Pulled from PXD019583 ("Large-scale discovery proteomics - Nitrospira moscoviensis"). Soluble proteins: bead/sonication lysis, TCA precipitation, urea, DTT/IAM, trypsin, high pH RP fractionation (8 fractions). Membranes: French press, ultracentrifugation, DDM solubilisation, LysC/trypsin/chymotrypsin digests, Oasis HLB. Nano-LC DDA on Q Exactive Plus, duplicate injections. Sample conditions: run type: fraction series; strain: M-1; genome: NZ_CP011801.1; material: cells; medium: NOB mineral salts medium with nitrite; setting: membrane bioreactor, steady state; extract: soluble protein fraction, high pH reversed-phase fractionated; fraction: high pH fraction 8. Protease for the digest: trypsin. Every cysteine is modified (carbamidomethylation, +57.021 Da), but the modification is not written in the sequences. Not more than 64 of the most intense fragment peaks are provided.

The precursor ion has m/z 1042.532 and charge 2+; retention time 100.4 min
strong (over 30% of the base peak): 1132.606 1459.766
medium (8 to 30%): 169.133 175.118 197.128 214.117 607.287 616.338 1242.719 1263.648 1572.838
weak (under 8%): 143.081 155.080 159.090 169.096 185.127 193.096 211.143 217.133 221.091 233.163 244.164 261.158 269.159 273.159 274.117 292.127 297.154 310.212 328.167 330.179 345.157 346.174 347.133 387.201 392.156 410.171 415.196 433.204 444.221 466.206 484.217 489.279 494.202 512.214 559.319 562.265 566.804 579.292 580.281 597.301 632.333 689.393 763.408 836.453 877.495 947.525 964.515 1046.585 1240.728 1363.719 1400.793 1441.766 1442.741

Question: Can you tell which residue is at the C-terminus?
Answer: That is arginine (R).

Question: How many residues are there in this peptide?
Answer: 20 amino acid residues.

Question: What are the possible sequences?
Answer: GYGSFLPVMPAQFTVGGLSR
Confidence in the match: very high, 99%

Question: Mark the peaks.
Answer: 175.118 -> y1, 489.279 -> y5, 689.393 -> y7, 836.453 -> y8, 964.515 -> y9, 1132.606 -> y11, 566.804 -> y11++, 1263.648 -> y12, 632.333 -> y12++, 1459.766 -> y14, 1572.838 -> y15, 221.091 -> b2, 512.214 -> b5, 1441.766 -> y14-H2O, 1442.741 -> y14-NH3, 347.133 -> b4-H2O, 494.202 -> b5-H2O, 607.287 -> b6-H2O, 193.096 -> a2, 484.217 -> a5, 169.096 -> internal-PA, 169.133 -> internal-PV-CO, 197.128 -> internal-PV, 211.143 -> internal-LP, 214.117 -> internal-VGG, 233.163 -> internal-FL-CO, 261.158 -> internal-FL, 274.117 -> internal-GSF-H2O, 292.127 -> internal-GSF, 297.154 -> internal-PAQ, 310.212 -> internal-LPV, 328.167 -> internal-PVM, 444.221 -> internal-PAQF

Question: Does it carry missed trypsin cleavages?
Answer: No.

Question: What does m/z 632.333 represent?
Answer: Peak m/z 632.333 -> y12++: the last 12 residues (MPAQFTVGGLSR), charge 2+.